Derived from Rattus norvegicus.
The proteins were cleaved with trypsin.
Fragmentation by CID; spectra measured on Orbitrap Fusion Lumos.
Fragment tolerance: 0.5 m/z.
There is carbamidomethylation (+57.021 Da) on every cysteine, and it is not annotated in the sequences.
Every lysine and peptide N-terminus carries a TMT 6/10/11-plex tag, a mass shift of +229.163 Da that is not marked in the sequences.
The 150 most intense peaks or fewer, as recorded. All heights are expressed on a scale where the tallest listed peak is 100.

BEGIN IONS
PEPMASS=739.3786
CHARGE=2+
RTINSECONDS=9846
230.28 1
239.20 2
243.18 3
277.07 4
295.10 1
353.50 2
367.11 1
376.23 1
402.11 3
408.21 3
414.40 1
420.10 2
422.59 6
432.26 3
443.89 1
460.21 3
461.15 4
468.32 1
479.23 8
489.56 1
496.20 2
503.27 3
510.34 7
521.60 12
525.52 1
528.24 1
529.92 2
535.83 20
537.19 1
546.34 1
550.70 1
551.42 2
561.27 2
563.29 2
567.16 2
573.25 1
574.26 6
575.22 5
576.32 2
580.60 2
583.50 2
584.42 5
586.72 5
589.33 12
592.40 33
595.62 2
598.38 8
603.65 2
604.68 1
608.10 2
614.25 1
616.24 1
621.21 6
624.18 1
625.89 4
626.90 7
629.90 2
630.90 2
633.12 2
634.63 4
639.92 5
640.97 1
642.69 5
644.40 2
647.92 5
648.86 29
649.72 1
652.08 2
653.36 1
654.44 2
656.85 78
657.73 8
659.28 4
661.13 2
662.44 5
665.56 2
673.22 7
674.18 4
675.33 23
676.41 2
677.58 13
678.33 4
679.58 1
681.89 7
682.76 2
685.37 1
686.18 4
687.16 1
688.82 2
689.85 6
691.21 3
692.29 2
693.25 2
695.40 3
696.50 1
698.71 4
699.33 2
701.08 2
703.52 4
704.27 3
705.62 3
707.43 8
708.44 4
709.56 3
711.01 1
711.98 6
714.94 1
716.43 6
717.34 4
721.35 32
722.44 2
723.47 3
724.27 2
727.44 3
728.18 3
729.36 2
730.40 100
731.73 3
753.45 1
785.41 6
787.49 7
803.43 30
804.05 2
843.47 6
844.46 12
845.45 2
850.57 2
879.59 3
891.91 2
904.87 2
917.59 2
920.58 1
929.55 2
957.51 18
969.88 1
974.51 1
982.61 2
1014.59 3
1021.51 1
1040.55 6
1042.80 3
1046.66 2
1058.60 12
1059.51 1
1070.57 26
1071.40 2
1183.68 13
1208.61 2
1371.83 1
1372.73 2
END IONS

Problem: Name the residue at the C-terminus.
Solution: It is phenylalanine (F).

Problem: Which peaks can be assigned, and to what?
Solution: 408.21 = y(3)+ | 535.83 = b(8)++ | 592.40 = b(9)++ | 656.85 = b(10)++ | 659.28 = b(3)+ | 675.33 = y(6)+ | 676.41 = y(6)+ M+1 | 716.43 = b(4)+ | 730.40 = precursor-H2O++ | 785.41 = b(5)-H2O+ | 803.43 = b(5)+ | 957.51 = b(7)+ | 1070.57 = b(8)+ | 1071.40 = b(8)+ M+1 | 1183.68 = b(9)+

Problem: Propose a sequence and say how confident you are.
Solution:
1) HEYGSPGILEF [confident]